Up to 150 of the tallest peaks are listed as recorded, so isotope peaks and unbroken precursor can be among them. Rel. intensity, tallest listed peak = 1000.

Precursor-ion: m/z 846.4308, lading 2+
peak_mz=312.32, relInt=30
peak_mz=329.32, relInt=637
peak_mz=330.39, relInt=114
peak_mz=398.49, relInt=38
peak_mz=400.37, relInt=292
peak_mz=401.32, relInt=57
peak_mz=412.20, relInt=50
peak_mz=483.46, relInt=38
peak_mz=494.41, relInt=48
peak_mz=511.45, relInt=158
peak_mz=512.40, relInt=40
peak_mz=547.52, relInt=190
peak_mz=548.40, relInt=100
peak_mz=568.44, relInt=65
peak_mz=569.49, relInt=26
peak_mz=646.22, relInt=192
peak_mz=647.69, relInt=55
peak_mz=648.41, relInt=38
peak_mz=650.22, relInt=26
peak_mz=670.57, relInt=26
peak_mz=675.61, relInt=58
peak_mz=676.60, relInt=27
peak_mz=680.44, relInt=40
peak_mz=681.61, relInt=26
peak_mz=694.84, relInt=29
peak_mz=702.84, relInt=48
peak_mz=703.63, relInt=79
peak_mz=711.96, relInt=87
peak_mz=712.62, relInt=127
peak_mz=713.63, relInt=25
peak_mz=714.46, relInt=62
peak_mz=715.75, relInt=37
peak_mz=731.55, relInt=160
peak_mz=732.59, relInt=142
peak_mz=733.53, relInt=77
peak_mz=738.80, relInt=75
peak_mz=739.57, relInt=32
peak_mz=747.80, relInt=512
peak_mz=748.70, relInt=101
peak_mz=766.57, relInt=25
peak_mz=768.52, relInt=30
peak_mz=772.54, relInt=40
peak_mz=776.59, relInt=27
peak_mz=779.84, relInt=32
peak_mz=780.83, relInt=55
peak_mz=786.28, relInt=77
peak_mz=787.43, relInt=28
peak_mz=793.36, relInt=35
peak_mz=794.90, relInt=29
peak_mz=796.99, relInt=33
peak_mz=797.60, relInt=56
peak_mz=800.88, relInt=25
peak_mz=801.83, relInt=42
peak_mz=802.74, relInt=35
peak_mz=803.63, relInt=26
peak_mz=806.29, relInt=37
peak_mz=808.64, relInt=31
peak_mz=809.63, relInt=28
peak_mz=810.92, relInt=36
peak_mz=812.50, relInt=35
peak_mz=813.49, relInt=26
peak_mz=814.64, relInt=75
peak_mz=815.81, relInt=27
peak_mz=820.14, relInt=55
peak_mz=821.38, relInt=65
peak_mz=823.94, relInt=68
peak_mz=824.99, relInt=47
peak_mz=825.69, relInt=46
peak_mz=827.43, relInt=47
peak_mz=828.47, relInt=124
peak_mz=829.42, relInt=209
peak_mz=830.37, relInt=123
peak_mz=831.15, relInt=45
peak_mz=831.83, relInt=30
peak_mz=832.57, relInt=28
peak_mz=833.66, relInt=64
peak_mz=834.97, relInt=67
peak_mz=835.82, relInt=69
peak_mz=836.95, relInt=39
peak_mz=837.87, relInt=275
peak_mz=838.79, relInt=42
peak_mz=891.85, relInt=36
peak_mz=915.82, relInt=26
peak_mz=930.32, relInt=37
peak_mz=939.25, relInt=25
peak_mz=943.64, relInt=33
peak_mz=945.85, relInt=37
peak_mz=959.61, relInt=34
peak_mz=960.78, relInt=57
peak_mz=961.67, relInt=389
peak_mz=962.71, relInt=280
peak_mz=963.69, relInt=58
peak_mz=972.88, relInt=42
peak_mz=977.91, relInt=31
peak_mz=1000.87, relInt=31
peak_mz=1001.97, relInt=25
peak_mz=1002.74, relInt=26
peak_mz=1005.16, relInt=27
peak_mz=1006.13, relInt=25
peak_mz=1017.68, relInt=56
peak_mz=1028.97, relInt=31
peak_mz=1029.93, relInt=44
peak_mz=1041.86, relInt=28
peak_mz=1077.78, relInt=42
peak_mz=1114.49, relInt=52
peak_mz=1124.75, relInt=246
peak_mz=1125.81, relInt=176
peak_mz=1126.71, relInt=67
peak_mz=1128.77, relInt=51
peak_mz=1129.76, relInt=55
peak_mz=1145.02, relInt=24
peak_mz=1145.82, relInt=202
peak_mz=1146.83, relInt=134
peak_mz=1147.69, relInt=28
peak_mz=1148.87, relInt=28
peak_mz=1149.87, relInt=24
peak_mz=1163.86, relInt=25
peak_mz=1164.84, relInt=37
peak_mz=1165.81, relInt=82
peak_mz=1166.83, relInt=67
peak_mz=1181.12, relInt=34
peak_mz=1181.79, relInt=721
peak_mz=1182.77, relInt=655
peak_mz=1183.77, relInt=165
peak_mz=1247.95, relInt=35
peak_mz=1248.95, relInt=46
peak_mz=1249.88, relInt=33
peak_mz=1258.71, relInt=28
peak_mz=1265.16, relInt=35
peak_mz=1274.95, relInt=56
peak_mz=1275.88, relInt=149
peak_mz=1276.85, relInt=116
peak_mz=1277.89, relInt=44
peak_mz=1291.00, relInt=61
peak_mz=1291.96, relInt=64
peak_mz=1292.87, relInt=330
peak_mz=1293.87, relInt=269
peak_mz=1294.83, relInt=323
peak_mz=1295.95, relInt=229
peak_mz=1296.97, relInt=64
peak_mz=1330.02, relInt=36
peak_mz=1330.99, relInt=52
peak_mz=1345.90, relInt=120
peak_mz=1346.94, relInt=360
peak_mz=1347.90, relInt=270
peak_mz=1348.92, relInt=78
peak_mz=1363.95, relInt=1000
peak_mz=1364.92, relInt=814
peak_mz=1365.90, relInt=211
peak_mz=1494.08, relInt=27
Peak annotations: 1363.95 [b13+] | 1364.92 [b13+ isotope] | 1181.79 [y11+] | 1182.77 [y11+ isotope] | 329.32 [y3+] | 747.80 [y14++] | 961.67 [y9+] | 1292.87 [b12+] | 1294.83 [y12+] | 400.37 [y4+] | 962.71 [y9+ isotope] | 837.87 [parent-H2O++] | 1293.87 [b12+ isotope] | 1124.75 [y10+] | 1295.95 [y12+ isotope] | 1145.82 [b11+] | 547.52 [y5+] | 1125.81 [y10+ isotope] | 731.55 [b7+] | 511.45 [b5+] | 1275.88 [b12-NH3+] | 732.59 [y7+] | 1146.83 [b11+ isotope] | 1345.90 [b13-H2O+] | 711.96 [y13++] | 703.63 [a7+] | 733.53 [y7+ isotope] | 675.61 [y6+] | 401.32 [y4+ isotope] | 960.78 [b9+] | 1017.68 [b10+] | 1128.77 [b11-NH3+] | 494.41 [b5-NH3+] | 512.40 [b5+ isotope] | 398.49 [b4+] | 676.60 [y6+ isotope]
Best match: VVAQLGYDNGQFAPGR
Confidence in the match: 0.99
Other contenders: n/a
Formula: C75H114N22O23
Calculated monoisotopic mass: 1690.8427 Da
Precursor error: +2.6 ppm
Explained intensity: 59%
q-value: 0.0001
Precursor neutral mass: 1690.847 Da

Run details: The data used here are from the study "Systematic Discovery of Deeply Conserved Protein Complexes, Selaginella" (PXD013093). Taxonomy: Selaginella moellendorffii. Protein cleavage by trypsin. These spectra were measured on Orbitrap Fusion Lumos. Fragment masses are of low resolution, good to about 0.5 m/z.